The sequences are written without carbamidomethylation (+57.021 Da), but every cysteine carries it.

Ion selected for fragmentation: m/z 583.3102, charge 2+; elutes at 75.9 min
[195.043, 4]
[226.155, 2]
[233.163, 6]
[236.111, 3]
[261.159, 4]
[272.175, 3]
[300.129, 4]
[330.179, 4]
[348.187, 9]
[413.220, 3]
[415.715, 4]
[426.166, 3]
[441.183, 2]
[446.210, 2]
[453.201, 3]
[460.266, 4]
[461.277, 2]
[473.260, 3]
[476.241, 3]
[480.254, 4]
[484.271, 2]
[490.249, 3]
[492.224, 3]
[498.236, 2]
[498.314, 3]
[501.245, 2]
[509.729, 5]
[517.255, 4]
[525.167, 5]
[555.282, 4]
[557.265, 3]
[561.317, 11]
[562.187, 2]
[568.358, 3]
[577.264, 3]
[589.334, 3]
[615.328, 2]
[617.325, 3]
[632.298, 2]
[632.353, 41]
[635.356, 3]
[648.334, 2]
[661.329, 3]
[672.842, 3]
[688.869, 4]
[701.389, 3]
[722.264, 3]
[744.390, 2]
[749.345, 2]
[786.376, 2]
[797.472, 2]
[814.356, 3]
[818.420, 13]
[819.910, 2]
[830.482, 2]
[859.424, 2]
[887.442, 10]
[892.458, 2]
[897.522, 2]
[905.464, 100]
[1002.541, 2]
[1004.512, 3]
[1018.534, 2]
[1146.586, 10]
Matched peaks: 233.163 -> a2, 261.159 -> b2, 330.179 -> b3-H2O, 348.187 -> b3, 460.266 -> y3, 561.317 -> y4, 615.328 -> y5-NH3, 632.353 -> y5, 818.420 -> y6, 887.442 -> y7-H2O, 905.464 -> y7, 1018.534 -> y8
Top candidate: FISWATVWR (prob. 99%)
Formula: C58H80N14O12
Calculated monoisotopic mass: 1164.6080 Da
Precursor error: -1.9 ppm
Explained intensity: 57%
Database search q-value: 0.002
Observed mass: 1164.606 Da

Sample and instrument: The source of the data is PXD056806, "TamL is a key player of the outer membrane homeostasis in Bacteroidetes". The sample derives from Flavobacterium johnsoniae. Recorded for this sample: medium: CYE medium. For digestion, trypsin was used. MS instrument: timsTOF Pro.